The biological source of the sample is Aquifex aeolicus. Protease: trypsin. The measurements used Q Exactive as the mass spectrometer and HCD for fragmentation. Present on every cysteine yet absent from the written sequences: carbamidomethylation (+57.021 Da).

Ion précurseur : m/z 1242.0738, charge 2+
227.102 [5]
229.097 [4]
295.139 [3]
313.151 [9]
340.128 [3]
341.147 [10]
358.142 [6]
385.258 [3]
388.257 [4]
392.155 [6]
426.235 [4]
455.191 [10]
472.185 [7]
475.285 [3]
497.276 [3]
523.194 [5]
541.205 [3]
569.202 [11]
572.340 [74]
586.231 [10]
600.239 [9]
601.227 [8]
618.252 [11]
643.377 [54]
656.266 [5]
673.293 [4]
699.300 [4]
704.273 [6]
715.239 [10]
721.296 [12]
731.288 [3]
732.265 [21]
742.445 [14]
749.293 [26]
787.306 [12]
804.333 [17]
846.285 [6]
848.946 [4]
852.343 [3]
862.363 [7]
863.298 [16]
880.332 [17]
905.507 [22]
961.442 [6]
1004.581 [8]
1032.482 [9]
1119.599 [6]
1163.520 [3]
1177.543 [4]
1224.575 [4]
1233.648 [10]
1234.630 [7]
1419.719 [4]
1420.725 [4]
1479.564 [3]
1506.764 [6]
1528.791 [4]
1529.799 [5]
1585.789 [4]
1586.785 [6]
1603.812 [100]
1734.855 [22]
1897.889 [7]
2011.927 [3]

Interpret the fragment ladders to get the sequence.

The neutral mass of the precursor (m/z 1242.0738, 2+) is 2482.133 Da.

y ladder, starting at 19.018 for water plus a proton, read from the C-terminus:
y? 388.257: +369.239 = a gap (residues unknown)
y? 475.285: +87.028 = S
y? 572.340: +97.055 = P
y? 643.377: +71.037 = A
y? 742.445: +99.068 = V
y? 905.507: +163.062 = Y
y? 1004.581: +99.074 = V
y? 1119.599: +115.018 = D
y? 1233.648: +114.049 = N
y? 1419.719: +186.071 = W
y? 1506.764: +87.045 = S
y? 1603.812: +97.048 = P
y? 1734.855: +131.043 = M
From the end of the y ladder to the whole peptide (MH+): 748.29 = a gap (residues unknown)

b series | from N-terminus | start H+ (1.007):
b2 229.097: +228.090 = maybe M + P, or N + N; order not shown
b3 358.142: +129.045 = E
b4 472.185: +114.043 = N
b5 586.231: +114.046 = N
b6 749.293: +163.062 = Y
b7 880.332: +131.039 = M
b? 1479.564: +599.232 = a gap (residues unknown)

Together the steps give [228.090 Da]ENNYMPSWNDVYVAPS[369.239 Da], with each open stretch written as its mass.

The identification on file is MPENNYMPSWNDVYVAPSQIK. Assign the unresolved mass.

228.090 = MP (calculated 228.093)
369.239 = QIK (calculated 369.238)
Peptide mass: 2482.130 Da (calculated).

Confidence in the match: very high, 99%
Peaks accounted for:
mz,ion
227.10,internal PE
229.10,b(2)
295.14,internal PSQ-H2O
313.15,internal PSQ
340.13,b(3)-H2O
341.15,internal PEN
358.14,b(3)
388.26,y(3)
392.16,internal NNY
426.24,internal PSQI
455.19,internal PENN
472.19,b(4)
475.29,y(4)
523.19,internal NNYM
569.20,b(5)-NH3
572.34,y(5)
586.23,b(5)
600.24,internal PSWND
618.25,internal PENNY
643.38,y(6)
721.30,a(6)
731.29,b(6)-H2O
732.27,b(6)-NH3
742.45,y(7)
749.29,b(6)
852.34,a(7)
863.30,b(7)-NH3
880.33,b(7)
905.51,y(8)
1004.58,y(9)
1119.60,y(10)
1233.65,y(11)
1419.72,y(12)
1420.73,y(12) 13C
1479.56,b(12)
1506.76,y(13)
1585.79,y(14)-H2O
1586.79,y(14)-NH3
1603.81,y(14)
1734.86,y(15)
1897.89,y(16)
2011.93,y(17)